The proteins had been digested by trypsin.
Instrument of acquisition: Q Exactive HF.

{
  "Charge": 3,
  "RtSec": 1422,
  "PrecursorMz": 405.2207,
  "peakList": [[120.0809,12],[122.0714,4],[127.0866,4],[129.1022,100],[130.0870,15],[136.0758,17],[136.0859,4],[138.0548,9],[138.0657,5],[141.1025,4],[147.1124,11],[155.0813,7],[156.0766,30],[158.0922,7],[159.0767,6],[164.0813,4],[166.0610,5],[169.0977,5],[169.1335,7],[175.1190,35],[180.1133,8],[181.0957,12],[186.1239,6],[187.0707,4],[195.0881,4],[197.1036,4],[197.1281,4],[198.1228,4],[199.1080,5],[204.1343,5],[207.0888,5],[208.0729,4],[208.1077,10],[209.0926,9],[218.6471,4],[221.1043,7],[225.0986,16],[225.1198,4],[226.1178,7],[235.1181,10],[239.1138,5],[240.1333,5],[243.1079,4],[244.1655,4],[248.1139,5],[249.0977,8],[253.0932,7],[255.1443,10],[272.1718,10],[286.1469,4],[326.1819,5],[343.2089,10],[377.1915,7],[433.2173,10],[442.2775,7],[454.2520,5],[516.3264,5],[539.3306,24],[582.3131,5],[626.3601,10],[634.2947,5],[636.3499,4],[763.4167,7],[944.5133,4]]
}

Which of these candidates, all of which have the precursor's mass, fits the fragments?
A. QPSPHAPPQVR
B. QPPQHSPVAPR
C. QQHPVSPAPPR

Choose B, QPPQHSPVAPR.

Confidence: 99%
Assigned peaks: 158.0922: y(1)-NH3, 175.1190: y(1), 198.1228: a(2), 208.1077: b(2)-H2O, 209.0926: b(2)-NH3, 226.1178: b(2), 255.1443: y(2)-NH3, 272.1718: y(2), 326.1819: y(3)-NH3, 343.2089: y(3), 433.2173: b(4)-H2O, 442.2775: y(4), 539.3306: y(5), 626.3601: y(6), 763.4167: y(7)